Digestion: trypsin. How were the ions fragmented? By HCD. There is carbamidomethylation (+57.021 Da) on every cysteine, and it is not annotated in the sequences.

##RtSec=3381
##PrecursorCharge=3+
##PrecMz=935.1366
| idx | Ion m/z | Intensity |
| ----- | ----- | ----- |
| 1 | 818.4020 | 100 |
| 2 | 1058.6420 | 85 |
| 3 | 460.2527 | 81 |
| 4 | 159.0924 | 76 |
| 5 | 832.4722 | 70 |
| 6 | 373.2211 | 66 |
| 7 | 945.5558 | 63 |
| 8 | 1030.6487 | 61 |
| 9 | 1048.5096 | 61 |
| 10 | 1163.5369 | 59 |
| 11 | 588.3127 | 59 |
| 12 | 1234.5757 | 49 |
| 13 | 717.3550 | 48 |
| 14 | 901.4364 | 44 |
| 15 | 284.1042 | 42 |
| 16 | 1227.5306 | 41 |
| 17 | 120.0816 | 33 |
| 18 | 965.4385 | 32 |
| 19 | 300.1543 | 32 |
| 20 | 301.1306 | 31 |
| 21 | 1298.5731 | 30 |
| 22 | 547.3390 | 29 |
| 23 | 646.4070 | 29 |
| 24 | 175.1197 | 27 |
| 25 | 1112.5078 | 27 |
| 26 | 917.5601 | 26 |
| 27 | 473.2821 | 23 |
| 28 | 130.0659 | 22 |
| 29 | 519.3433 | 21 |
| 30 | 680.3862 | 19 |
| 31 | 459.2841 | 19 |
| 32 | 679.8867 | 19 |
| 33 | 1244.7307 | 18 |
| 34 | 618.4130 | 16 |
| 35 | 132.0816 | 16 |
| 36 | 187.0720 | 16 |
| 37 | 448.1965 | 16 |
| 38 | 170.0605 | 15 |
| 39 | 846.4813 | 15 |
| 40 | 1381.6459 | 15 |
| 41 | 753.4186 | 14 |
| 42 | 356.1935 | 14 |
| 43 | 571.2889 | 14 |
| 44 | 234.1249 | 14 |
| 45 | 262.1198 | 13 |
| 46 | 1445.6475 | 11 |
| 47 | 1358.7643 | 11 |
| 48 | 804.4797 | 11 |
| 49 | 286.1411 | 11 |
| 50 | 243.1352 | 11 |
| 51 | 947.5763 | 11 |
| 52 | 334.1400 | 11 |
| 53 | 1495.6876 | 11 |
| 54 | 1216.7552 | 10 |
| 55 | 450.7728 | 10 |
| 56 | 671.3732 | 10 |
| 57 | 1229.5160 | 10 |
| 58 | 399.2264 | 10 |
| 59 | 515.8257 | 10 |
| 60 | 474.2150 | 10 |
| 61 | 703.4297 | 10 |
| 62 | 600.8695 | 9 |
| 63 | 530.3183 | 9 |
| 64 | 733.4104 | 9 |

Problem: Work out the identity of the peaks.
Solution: 175.1197 (y1) | 373.2211 (y3) | 460.2527 (y4) | 588.3127 (y5) | 717.3550 (y6) | 818.4020 (y7) | 965.4385 (y8) | 1112.5078 (y9) | 1227.5306 (y10) | 1298.5731 (y11) | 1445.6475 (y12) | 547.3390 (b4) | 646.4070 (b5) | 703.4297 (b6) | 832.4722 (b7) | 945.5558 (b8) | 473.2821 (b8++) | 1058.6420 (b9) | 1244.7307 (b10) | 1358.7643 (b11) | 679.8867 (b11++) | 753.4186 (b12++) | 356.1935 (y3-NH3) | 571.2889 (y5-NH3) | 901.4364 (y8-CH4SO) | 474.2150 (y8-H2O++) | 1048.5096 (y9-CH4SO) | 1163.5369 (y10-CH4SO) | 1234.5757 (y11-CH4SO) | 1381.6459 (y12-CH4SO) | 1495.6876 (y13-CH4SO) | 671.3732 (b11-NH3++) | 519.3433 (a4) | 618.4130 (a5) | 804.4797 (a7) | 917.5601 (a8) | 1030.6487 (a9) | 187.0720 (int(GE)) | 234.1249 (int(NF-CO)) | 243.1352 (int(EL)) | 262.1198 (int(NF)) | 286.1411 (int(VGE)) | 300.1543 (int(GEL)) | 301.1306 (int(WN)) | 334.1400 (int(FAD)) | 399.2264 (int(VGEL)) | 448.1965 (int(WNF)) | 120.0816 (immonium F) | 159.0924 (immonium W) | 680.3862 (b11++ 13C)

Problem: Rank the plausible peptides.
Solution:
  RKYVVGELIWNFADFM(+15.99)TEQSPTR [0.99]